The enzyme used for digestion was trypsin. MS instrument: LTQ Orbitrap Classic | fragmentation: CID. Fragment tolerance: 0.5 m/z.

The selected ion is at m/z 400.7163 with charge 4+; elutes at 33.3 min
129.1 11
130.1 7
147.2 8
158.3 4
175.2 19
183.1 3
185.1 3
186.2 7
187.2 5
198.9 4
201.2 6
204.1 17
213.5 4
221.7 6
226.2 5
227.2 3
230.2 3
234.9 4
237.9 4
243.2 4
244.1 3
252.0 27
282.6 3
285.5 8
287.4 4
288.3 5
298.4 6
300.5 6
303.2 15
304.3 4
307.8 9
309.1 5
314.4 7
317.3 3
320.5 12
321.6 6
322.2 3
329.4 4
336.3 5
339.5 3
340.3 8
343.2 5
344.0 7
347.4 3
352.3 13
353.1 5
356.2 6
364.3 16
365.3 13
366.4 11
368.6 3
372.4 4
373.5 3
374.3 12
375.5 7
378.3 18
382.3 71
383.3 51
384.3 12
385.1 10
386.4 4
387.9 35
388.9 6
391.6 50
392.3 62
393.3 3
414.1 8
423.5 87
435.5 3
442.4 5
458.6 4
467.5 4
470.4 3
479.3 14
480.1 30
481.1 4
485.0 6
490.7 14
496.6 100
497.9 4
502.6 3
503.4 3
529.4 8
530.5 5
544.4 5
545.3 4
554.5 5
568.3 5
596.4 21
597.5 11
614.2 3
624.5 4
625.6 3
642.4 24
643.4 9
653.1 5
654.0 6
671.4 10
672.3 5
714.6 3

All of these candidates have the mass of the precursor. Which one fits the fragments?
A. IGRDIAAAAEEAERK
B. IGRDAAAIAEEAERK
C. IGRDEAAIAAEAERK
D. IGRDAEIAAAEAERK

D - IGRDAEIAAAEAERK. Series b and y, matched ions: 10 for A, 12 for B, 18 for C and 21 for D.

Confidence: confident
Explained peaks: 129.1 y1-H2O, 147.2 y1, 303.2 y2, 320.5 y9+++, 352.3 y6++, 378.3 b7++, 387.9 y7++, 423.5 y8++, 480.1 y9++, 496.6 y14+++, 642.4 b6, 643.4 b6 isotope